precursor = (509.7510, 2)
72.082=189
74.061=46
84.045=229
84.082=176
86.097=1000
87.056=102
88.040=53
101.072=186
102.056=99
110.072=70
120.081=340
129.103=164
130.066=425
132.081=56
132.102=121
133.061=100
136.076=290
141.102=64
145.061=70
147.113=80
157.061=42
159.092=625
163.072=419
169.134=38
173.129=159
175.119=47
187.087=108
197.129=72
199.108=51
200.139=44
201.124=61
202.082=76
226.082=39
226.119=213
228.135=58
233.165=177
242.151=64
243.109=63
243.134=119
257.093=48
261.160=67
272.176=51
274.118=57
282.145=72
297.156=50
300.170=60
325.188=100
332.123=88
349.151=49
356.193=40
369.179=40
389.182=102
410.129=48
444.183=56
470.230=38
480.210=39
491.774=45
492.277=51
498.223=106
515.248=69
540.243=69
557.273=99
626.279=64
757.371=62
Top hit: SNQNLLWSG
Confidence: fair, 75%
Peak labels: 84.05 -> immonium Q-NH3; 86.10 -> immonium L/I; 87.06 -> immonium N; 101.07 -> immonium Q; 145.06 -> y2-H2O; 159.09 -> immonium W; 163.07 -> y2; 202.08 -> b2; 349.15 -> y3; 356.19 -> QNL internal; 444.18 -> b4; 540.24 -> b5-NH3; 557.27 -> b5

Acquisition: Cleavage enzyme: trypsin. Run on Q Exactive HF, fragmented with HCD.